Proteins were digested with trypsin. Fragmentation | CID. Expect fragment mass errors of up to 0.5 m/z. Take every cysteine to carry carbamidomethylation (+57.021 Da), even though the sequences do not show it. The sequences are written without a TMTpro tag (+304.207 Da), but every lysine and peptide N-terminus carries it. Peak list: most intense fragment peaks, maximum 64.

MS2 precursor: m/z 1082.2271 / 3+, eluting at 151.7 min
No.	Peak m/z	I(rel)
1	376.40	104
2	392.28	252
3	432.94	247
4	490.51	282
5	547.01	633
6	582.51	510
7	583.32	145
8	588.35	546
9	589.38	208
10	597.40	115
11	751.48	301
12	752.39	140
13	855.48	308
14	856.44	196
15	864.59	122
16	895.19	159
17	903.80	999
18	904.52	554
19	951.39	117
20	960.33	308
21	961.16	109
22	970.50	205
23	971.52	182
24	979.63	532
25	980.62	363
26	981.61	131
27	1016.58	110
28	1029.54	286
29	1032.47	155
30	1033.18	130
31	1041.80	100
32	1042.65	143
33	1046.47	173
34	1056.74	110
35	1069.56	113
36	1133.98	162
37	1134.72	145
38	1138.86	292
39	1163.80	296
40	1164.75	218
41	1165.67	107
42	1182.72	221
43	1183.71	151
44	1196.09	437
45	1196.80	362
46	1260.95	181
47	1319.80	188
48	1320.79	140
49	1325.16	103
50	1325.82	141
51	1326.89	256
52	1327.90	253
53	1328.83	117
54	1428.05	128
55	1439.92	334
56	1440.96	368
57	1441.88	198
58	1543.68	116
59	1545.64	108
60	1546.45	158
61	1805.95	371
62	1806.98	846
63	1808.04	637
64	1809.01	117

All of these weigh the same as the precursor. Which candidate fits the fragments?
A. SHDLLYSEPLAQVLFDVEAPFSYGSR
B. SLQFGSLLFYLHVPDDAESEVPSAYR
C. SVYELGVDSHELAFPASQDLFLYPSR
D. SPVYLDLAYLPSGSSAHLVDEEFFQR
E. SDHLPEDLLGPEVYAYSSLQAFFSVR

SPVYLDLAYLPSGSSAHLVDEEFFQR, option D.

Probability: 0.99
Assigned peaks:
m/z 376.40: b4^2
m/z 392.28: b1
m/z 432.94: b5^2
m/z 490.51: b6^2
m/z 547.01: b7^2
m/z 582.51: b8^2
m/z 588.35: b3
m/z 589.38: b3 iso1
m/z 597.40: y4
m/z 751.48: b4
m/z 752.39: b4 iso1
m/z 855.48: y6
m/z 856.44: y6 iso1
m/z 864.59: b5
m/z 903.80: y16^2
m/z 960.33: y17^2
m/z 970.50: y7
m/z 979.63: b6
m/z 980.62: b6 iso1
m/z 1032.47: b17^2 or y18-18^2
m/z 1041.80: y18^2
m/z 1069.56: y8
m/z 1133.98: y20^2
m/z 1163.80: b8
m/z 1164.75: b8 iso1
m/z 1182.72: y9
m/z 1183.71: y9 iso1
m/z 1196.09: b20^2
m/z 1319.80: y10
m/z 1320.79: y10 iso1
m/z 1325.16: b22^2
m/z 1326.89: b9
m/z 1327.90: b9 iso1
m/z 1439.92: b10
m/z 1440.96: b10 iso1
m/z 1805.95: y16